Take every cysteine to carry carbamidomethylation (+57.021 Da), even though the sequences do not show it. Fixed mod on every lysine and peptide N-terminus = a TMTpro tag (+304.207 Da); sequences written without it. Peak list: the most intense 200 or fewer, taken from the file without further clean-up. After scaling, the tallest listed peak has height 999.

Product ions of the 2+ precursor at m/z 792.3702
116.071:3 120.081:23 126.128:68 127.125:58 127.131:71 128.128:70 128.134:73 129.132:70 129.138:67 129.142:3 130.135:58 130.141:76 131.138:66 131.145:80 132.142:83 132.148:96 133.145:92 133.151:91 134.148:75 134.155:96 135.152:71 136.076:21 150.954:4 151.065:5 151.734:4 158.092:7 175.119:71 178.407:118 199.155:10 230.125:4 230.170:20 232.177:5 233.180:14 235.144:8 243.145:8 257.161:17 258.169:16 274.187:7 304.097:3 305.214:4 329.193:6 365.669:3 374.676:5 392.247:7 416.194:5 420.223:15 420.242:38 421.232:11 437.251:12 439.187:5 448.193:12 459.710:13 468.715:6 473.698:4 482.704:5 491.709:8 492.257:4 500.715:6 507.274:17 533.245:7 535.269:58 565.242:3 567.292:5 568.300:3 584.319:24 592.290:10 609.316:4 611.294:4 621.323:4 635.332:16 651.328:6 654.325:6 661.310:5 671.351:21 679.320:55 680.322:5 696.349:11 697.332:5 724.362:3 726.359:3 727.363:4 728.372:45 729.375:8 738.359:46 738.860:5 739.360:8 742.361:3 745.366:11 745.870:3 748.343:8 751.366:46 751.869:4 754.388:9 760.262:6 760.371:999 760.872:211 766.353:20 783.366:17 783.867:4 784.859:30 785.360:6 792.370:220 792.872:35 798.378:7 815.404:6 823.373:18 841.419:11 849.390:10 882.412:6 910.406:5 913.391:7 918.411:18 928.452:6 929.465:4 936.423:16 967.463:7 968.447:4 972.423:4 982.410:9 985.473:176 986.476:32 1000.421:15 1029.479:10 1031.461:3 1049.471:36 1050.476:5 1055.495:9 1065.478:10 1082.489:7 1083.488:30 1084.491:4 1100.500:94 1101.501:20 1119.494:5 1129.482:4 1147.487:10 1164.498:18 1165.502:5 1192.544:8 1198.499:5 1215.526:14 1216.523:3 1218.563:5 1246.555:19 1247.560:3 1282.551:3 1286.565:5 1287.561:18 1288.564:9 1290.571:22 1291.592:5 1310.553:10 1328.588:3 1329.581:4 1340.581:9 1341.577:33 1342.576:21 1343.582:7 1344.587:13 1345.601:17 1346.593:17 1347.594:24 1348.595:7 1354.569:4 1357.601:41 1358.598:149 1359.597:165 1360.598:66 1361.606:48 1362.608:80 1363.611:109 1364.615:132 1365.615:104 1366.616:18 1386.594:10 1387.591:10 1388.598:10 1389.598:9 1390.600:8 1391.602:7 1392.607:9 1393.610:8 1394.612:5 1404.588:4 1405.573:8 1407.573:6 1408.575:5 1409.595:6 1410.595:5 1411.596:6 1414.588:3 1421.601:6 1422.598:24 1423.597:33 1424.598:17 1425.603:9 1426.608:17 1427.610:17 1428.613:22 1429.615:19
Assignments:
760.371 parent-CH4SO(2+)
792.370 parent(2+)
760.872 parent-CH4SO(2+) 13C
985.473 y9-CH4SO
132.148 reporter
134.155 reporter
1100.500 y10-CH4SO
133.145 reporter
133.151 reporter
132.142 reporter
131.145 reporter
130.141 reporter
134.148 reporter
128.134 reporter
175.119 y1
127.131 reporter
135.152 reporter
128.128 reporter
129.132 reporter
126.128 reporter
129.138 reporter
131.138 reporter
130.135 reporter
535.269 b2
127.125 reporter
679.320 b4
738.359 a5
420.242 b1
1049.471 y9
792.872 parent(2+) 13C
986.476 y9-CH4SO 13C
1083.488 b8-CH4SO
584.319 y4
120.081 imm. F
136.076 imm. Y
671.351 y5
766.353 b5
1101.501 y10-CH4SO 13C
1246.555 b9-CH4SO
1164.498 y10
257.161 y2-NH3
507.274 a2
783.366 parent-H2O(2+)
936.423 b7-CH4SO
420.223 y3-NH3
1000.421 b7
437.251 y3
841.419 y7-CH4SO
1147.487 b8
592.290 b3
849.390 b6-CH4SO
1310.553 b9
754.388 y6-CH4SO
982.410 b7-H2O
748.343 b5-H2O
739.360 a5 13C
392.247 a1
274.187 y2
158.092 y1-NH3
913.391 b6
654.325 y5-NH3
651.328 a4
928.452 y8-CH4SO
661.310 b4-H2O
1050.476 y9 13C
680.322 b4 13C
1119.494 a8
567.292 y4-NH3
1165.502 y10 13C
972.423 a7
1129.482 b8-H2O
1084.491 b8-CH4SO 13C
783.867 parent-H2O(2+) 13C
305.214 cleaved tag
129.142 reporter
1247.560 b9-CH4SO 13C
1031.461 y9-H2O
568.300 y4-NH3 13C
1282.551 a9
Interpretation: DDGSSM(+15.99)SFYVR
Assignment confidence: secure
Close rivals: none
Formula: C61[13C]7H103N15[15N]2O24S
Theoretical neutral mass: 1582.7258 Da
Error: +0.0 ppm
Explained intensity: 65%
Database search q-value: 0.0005
Protein: Telomeric repeat-binding factor 2-interacting protein 1 (TERF2IP, Q9NYB0)
Location: 24-34
Protein's organism: Homo sapiens

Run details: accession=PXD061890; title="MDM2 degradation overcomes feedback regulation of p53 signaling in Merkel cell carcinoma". Source organism: Homo sapiens. Digest: trypsin. Precursors were fragmented using HCD; instrument: Orbitrap Fusion Lumos.